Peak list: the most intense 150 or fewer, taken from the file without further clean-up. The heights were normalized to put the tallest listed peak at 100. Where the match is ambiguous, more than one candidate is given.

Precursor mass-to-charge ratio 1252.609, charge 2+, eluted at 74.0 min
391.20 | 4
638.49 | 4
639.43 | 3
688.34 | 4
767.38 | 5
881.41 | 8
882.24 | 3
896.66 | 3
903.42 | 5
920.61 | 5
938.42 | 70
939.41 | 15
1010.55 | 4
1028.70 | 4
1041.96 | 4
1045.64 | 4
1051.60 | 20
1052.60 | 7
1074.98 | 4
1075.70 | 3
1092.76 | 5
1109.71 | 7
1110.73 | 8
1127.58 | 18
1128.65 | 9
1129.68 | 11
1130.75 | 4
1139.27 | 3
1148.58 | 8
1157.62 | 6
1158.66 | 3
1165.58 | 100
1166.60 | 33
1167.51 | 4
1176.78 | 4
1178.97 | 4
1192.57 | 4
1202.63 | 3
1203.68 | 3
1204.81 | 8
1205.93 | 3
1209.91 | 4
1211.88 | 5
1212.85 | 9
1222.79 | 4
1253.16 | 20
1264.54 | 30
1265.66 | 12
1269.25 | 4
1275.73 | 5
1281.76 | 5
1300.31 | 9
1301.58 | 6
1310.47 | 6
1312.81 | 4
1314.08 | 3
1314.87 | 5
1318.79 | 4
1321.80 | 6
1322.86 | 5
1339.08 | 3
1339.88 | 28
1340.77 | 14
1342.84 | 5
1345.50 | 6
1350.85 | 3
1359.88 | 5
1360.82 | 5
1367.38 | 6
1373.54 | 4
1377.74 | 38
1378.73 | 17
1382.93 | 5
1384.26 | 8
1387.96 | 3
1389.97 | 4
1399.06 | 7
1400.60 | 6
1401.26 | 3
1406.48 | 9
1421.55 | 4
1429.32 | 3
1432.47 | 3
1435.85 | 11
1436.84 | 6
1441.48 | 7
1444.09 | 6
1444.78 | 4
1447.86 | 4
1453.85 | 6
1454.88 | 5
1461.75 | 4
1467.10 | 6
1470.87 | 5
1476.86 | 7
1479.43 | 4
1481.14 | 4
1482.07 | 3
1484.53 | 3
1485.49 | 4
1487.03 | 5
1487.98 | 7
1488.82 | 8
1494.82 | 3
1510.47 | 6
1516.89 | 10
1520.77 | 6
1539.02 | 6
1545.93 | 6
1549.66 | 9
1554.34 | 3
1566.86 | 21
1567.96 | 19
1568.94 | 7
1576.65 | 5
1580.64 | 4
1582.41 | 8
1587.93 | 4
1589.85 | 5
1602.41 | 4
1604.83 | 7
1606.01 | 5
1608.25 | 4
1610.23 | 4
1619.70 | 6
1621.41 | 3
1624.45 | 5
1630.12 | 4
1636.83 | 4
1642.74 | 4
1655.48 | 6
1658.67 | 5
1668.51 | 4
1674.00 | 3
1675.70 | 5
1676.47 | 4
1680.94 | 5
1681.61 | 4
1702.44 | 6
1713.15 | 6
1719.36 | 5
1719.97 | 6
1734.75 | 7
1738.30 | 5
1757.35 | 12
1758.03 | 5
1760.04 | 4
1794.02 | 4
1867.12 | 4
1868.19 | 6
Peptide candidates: {"TM(ox)IIYFDQVLVNIGNNFDSER": "99%"}
PTMs: oxidation on M2
Molecular formula: C111H170N28O36S
Theoretical neutral mass: 2503.2053 Da
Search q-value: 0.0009
Precursor neutral mass: 2503.203 Da
Order taken from the database: T1-D7, N15-D18, S19-R21
Marked peaks:
391.20: y3
881.41: y7
938.42: y8
1051.60: y9
1165.58: y10
1264.54: y11
1377.74: y12
1476.86: y13
1604.83: y14
1127.58: b9
1339.88: b11
1453.85: b12
1566.86: b13
1148.58: y10-NH3
1010.55: b8-H2O
1321.80: b11-H2O
1435.85: b12-H2O
882.24: y7 iso1
939.41: y8 iso1
1052.60: y9 iso1
1166.60: y10 iso1
1265.66: y11 iso1
1322.86: b11-H2O iso1
1340.77: b11 iso1
1378.73: y12 iso1
1454.88: b12 iso1
1567.96: b13 iso1

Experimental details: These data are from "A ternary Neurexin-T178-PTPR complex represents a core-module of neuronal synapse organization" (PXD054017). The study covers Mus musculus and Rattus norvegicus. Conditions of this sample: material: brain membrane fraction; treatment: affinity purification with anti-CBLN4; method: Orbitrap Elite, CID top10. The proteins underwent trypsin digestion. Peptide fragmentation: CID. Expect fragment mass errors of up to 0.5 m/z.